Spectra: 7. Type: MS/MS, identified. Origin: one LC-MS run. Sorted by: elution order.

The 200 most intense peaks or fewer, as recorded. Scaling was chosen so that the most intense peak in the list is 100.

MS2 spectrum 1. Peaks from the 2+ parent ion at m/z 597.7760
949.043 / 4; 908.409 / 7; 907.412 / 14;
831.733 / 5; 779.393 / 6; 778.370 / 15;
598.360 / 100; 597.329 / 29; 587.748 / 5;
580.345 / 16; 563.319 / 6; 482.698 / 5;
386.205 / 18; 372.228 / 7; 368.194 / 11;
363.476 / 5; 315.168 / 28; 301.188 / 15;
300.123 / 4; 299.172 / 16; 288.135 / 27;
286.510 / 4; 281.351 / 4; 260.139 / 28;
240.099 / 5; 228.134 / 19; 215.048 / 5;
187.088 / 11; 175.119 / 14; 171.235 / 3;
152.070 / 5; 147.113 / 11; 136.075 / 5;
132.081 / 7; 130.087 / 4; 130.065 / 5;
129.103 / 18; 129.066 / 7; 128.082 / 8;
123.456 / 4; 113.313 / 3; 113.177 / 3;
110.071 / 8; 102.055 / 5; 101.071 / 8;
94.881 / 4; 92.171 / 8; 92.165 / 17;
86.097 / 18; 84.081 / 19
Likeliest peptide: TWESSGANNTK 90%
Fragment matches:
260.139	a2
288.135	b2
84.081	Imm-K-NH3
129.103	y1-H2O
778.370	y8
907.412	y9
147.113	y1
908.409	y9 13C
102.055	Imm-E
130.087	y1-NH3

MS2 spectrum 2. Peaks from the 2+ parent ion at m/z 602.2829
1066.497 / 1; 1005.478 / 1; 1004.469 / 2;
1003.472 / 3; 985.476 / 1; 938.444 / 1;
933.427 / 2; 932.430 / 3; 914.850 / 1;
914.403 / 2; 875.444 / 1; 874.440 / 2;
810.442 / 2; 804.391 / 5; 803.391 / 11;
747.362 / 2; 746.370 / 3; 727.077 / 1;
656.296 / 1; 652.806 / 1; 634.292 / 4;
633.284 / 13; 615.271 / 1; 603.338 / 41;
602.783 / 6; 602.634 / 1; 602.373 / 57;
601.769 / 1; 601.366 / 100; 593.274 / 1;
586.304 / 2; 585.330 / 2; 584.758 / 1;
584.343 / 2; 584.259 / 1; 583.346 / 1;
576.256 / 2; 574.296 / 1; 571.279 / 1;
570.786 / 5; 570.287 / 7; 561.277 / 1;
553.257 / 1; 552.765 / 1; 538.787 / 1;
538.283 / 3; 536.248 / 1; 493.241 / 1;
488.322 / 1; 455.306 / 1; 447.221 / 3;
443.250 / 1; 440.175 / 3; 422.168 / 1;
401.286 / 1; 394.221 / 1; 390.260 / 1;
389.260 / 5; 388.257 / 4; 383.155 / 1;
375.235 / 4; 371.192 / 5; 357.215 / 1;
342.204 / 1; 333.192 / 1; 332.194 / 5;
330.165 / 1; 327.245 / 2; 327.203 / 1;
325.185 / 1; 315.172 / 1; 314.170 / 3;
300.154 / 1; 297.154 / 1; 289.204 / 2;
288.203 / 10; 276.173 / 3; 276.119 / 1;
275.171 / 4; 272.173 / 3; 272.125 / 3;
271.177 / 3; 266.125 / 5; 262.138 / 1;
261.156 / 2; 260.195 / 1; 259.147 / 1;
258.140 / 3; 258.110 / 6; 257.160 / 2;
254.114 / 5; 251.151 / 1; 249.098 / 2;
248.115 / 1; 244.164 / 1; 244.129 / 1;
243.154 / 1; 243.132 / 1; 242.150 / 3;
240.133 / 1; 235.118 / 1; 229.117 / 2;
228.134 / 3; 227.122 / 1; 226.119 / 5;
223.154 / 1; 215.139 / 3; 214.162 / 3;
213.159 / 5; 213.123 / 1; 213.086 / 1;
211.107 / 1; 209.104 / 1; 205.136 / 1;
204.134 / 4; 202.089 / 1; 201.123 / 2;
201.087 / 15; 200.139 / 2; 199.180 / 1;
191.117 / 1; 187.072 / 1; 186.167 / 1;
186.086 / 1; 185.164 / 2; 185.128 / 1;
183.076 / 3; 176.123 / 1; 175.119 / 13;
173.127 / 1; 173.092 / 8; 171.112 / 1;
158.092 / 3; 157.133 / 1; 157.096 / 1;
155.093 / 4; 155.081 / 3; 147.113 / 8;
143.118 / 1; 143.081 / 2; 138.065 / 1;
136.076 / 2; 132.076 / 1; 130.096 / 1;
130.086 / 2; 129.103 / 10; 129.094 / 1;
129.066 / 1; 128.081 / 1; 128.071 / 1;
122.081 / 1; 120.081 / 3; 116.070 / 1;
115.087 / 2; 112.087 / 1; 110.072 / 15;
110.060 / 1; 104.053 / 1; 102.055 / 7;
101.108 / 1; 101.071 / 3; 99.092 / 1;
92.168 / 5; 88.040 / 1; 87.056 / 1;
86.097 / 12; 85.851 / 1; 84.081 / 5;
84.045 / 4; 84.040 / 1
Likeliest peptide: EAAEGLGEDGAGK 99%
Fragment matches:
201.087	b2
633.284	y7
86.097	Imm-L/I
803.391	y9
129.103	y1-H2O
147.113	y1
173.092	a2
102.055	a1
258.110	int. AEG
804.391	y9 13C
371.192	int. AEGL
84.081	Imm-K-NH3
332.194	y4
254.114	b3-H2O
204.134	y2
84.045	Imm-E-H2O
634.292	y7 13C
275.171	y3
746.370	y8
272.125	b3
932.430	y10
1003.472	y11
447.221	y5
183.076	b2-H2O
228.134	int. GLG
440.175	b5-H2O
933.427	y10 13C
1004.469	y11 13C
130.086	y1-NH3
257.160	y3-H2O
202.089	b2 13C
571.279	b6
593.274	prec-H2O(2+)
101.108	Imm-K
553.257	b6-H2O
383.155	b4-H2O
1005.478	y11 13C2
244.129	a3
300.154	int. EGL
615.271	y7-H2O
186.086	int. GAG
88.040	Imm-D
205.136	y2 13C

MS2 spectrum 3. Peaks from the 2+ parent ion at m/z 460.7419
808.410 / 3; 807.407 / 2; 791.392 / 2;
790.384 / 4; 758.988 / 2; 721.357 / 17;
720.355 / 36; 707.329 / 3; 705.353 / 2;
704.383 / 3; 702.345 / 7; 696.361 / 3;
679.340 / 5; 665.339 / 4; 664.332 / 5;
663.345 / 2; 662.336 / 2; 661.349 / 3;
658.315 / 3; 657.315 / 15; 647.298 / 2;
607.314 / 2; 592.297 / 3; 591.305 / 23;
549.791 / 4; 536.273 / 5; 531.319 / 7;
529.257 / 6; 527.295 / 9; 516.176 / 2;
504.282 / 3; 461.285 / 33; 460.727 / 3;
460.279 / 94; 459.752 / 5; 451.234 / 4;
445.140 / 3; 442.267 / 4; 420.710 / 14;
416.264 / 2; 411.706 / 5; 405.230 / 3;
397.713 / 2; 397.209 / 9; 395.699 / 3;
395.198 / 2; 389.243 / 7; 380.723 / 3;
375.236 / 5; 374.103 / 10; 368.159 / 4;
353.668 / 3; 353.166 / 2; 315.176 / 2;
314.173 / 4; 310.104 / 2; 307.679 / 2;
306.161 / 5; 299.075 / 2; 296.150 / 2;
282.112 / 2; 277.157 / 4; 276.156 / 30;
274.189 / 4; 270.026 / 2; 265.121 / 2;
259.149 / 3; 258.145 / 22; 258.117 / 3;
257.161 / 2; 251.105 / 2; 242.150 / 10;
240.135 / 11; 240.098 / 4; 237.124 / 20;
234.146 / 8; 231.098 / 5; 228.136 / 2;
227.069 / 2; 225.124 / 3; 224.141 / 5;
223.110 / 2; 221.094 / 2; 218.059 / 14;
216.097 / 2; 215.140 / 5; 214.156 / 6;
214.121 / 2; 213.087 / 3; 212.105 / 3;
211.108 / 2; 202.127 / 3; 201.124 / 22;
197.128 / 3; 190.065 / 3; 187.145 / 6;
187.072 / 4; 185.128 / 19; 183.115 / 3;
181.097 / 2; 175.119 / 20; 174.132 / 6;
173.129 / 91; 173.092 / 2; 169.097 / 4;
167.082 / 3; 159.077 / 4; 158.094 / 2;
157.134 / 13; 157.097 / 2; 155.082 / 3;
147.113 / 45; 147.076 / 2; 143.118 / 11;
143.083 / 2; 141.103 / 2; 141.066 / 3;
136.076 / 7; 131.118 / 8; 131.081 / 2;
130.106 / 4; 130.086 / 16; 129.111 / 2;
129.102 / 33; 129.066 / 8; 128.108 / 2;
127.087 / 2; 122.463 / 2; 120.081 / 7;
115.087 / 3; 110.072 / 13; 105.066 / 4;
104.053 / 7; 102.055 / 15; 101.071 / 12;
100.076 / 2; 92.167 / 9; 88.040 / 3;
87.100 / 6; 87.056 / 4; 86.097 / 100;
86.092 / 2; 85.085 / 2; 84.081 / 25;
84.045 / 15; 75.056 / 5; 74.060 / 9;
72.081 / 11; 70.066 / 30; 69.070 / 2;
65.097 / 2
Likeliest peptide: SIESETVR 99%
Fragment matches:
86.097	Imm-L/I
173.129	a2
720.355	y6
591.305	y5
201.124	b2
175.119	y1
721.357	y6 13C
84.045	Imm-E-H2O
102.055	Imm-E
72.081	Imm-V
74.060	Imm-T
702.345	y6-H2O
174.132	a2 13C
87.100	Imm-L/I 13C
375.236	y3
274.189	y2
202.127	b2 13C
504.282	y4
183.115	b2-H2O
257.161	y2-NH3
647.298	b6
158.094	y1-NH3

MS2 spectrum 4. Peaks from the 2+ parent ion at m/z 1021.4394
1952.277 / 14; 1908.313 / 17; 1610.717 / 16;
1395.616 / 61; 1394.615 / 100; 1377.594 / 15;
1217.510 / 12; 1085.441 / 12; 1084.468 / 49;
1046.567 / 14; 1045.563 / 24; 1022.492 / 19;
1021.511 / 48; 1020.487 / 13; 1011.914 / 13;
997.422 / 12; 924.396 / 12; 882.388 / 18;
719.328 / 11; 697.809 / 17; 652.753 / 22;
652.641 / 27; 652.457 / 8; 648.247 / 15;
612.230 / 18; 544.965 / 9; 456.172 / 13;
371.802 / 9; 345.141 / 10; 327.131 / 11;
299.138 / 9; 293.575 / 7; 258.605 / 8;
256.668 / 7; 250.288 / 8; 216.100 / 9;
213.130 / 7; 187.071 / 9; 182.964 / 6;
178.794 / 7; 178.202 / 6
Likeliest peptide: EGASSSEPNVSDYNSDNAAK 90%
Fragment matches:
1394.615	y13
1395.616	y13 13C
1084.468	y10
882.388	y8
697.809	y13(2+)
1610.717	y15
1377.594	y13-NH3
648.247	b7
997.422	y9
327.131	b4-H2O
719.328	y7
345.141	b4
187.071	b2
216.100	int. GAS

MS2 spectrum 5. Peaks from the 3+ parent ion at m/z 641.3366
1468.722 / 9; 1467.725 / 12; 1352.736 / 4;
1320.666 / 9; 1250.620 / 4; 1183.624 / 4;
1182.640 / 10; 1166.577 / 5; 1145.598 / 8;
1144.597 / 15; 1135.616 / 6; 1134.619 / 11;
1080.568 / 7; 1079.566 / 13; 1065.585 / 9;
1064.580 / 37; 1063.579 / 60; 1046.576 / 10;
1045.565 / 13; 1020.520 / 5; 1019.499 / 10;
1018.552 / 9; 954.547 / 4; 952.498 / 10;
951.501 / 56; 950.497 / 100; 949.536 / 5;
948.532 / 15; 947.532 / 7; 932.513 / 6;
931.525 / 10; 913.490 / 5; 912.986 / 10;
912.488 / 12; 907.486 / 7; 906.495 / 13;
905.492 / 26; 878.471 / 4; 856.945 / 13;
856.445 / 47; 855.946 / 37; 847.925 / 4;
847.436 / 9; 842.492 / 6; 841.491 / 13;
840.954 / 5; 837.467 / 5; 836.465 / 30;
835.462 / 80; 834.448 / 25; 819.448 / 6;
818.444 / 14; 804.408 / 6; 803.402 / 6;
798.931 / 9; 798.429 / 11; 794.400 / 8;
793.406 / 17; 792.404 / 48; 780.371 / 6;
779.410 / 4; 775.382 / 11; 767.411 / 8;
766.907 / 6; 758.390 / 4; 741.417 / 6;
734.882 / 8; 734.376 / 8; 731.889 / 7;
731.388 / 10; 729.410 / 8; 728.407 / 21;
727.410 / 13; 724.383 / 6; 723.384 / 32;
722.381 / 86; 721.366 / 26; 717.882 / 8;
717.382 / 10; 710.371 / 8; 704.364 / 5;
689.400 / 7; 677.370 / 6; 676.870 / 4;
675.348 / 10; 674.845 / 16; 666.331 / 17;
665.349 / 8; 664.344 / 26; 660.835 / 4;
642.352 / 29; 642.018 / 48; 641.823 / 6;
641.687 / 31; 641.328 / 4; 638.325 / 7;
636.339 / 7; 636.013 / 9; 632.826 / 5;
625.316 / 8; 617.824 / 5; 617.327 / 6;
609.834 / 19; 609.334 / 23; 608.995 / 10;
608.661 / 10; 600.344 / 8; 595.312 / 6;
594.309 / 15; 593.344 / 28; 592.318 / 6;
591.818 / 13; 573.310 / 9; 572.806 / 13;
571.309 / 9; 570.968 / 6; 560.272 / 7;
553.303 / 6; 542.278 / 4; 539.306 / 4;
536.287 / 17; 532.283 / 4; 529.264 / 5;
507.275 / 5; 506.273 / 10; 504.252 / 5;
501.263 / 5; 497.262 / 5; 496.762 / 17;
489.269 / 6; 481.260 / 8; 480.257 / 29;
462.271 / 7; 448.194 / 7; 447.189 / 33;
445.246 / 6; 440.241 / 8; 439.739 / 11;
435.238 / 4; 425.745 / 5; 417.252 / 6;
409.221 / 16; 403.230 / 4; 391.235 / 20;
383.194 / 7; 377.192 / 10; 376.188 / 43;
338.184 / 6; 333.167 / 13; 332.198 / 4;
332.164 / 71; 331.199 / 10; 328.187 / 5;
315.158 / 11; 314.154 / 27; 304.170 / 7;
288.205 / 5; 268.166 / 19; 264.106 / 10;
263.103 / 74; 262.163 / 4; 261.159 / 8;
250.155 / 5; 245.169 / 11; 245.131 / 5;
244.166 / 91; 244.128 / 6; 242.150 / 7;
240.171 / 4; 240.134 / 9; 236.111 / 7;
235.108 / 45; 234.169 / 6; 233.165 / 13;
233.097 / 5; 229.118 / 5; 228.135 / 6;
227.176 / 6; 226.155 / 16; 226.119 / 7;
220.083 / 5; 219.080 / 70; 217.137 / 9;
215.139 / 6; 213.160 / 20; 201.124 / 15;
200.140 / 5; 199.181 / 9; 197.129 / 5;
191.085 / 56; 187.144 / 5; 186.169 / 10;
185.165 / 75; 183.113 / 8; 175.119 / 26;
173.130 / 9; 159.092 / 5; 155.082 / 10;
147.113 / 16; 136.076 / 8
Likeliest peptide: IDFLLEVC[Carbamidomethyl]SRSINVEK 90%
Fragment matches:
376.188	b3
147.113	y1
201.124	a2
731.388	b6
377.192	b3 13C
717.382	b12(2+)
1320.666	b11
847.436	y14(2+)
717.882	b12(2+) 13C
489.269	b4
932.513	y8
617.327	b10(2+)
617.824	b10(2+) 13C
229.118	b2
660.835	b11(2+)
Likely also present: VTMILQSPSFR (2+), giving y1 175.119, b3 332.164, y3 409.221, b4 445.246, y4 506.273, y6 721.366, y7 834.448, y8 947.532

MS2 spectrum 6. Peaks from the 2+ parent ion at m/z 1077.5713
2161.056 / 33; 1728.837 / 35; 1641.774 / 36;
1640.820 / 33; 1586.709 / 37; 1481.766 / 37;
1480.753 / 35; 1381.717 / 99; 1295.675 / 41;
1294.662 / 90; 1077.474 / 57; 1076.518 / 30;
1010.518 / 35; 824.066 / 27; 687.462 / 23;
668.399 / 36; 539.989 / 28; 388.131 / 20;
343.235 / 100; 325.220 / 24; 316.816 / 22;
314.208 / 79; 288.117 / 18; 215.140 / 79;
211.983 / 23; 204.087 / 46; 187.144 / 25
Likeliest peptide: TLVLSC[Carbamidomethyl]VSPDNVNSPEVPVK 90%
Fragment matches:
343.235	y3
1381.717	y13
1294.662	y12
215.140	b2
314.208	b3
1295.675	y12 13C
1481.766	y14 13C
668.399	y6
1480.753	y14
1640.820	y15
187.144	a2

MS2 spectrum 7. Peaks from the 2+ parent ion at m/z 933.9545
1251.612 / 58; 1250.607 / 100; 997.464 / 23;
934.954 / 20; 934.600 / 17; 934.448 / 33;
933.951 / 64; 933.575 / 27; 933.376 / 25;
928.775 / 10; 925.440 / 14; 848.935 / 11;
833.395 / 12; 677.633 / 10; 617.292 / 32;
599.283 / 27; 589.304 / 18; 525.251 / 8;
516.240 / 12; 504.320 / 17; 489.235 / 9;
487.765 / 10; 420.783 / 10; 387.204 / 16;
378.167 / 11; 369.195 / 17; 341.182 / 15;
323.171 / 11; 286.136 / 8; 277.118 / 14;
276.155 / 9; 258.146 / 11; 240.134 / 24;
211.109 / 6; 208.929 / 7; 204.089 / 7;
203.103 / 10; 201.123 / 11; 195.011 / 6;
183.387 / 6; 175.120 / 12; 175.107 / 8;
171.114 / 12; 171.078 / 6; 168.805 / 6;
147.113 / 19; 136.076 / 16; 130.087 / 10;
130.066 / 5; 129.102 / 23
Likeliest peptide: [Gln->pyro-Glu]-QKFETPGVMQFSVEEK 90%
Fragment matches:
1250.607	y11
933.951	prec(2+)
1251.612	y11 13C
934.448	prec(2+) 13C
617.292	b5
599.283	b5-H2O
240.134	b2
129.102	y1-H2O
997.464	y8
934.954	prec(2+) 13C2
147.113	y1
369.195	b3-H2O
387.204	b3
277.118	int. FE
925.440	prec-NH3(2+)
516.240	b4
378.167	int. FET
258.146	y2-H2O
130.087	y1-NH3
276.155	y2

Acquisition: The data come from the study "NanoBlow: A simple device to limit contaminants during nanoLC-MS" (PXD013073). The analysed material came from Mus musculus. Experimental condition: material: brain tryptic digest; dose: 100 ng peptide injected. Cleaved with trypsin. Data were collected with HCD fragmentation on Q Exactive.